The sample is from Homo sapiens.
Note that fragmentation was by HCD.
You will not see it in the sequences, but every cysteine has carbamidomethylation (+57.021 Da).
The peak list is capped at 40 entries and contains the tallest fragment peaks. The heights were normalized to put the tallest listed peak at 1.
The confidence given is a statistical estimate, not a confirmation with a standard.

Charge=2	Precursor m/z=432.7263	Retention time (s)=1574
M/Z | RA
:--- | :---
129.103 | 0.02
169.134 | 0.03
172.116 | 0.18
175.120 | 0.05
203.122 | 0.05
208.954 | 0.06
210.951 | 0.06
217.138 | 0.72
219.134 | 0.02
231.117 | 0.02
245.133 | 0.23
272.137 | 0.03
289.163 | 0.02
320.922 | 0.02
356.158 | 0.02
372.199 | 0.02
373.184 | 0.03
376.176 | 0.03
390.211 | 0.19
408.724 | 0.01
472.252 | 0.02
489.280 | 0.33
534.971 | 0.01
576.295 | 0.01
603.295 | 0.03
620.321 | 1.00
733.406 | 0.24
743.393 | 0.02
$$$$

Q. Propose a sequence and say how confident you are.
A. MLMVTNR (very strong, 99%)

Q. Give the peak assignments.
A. y1 (175.12), y2 (289.16), y3 (390.21), y4 (489.28), y5 (620.32), y6 (733.41), b2 (245.13), b3 (376.18), b5 (576.30), y2-NH3 (272.14), y3-H2O (372.20), y3-NH3 (373.18), y4-NH3 (472.25), y5-NH3 (603.30), a2 (217.14), internal-MV-CO (203.12), internal-MV (231.12)

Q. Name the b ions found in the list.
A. b2, b3 and b5.